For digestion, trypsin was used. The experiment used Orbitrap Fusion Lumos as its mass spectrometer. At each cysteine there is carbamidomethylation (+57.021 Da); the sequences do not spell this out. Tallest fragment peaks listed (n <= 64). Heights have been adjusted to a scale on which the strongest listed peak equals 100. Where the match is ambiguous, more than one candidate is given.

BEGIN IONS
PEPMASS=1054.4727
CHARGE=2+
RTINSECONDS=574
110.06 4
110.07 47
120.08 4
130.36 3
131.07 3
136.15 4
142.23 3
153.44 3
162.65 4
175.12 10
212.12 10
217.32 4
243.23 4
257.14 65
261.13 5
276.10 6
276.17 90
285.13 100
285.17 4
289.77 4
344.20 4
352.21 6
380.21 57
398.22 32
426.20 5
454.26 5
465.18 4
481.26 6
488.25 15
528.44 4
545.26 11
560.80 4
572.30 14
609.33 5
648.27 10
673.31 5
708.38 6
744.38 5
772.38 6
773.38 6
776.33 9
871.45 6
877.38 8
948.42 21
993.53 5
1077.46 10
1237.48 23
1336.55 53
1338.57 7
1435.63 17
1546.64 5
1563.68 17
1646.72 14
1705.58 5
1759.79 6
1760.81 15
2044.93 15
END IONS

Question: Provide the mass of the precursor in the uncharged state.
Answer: 2106.931 Da, calculated as (m/z − 1.00728) × 2.

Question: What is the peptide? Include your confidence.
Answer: HFIM[Oxidation]QVVCEATQCPDTR, probability 0.99

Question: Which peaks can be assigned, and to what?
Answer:
285.13  b2
276.17  y2
257.14  a2
380.21  b3-H2O
1336.55  y11
110.07  imm. H
398.22  b3
1237.48  y10
948.42  y8
1563.68  y13
1435.63  y12
488.25  y4
1646.72  y14-CH4SO
545.26  b4
648.27  y5
1077.46  y9
175.12  y1
776.33  y6
877.38  y7
276.10  internal-M[Oxidation]Q
772.38  b6
481.26  b4-CH4SO
871.45  b7
708.38  b6-CH4SO
1546.64  y13-NH3
261.13  internal-IM[Oxidation]
744.38  a6
673.31  b5
120.08  imm. F

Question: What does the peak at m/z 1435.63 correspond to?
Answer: The ion at m/z 1435.63 is y12, corresponding to the last 12 residues (VVCEATQCPDTR), charge 1+.

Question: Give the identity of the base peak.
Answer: That peak, m/z 285.13, is b2: the first 2 residues (HF), charge 1+.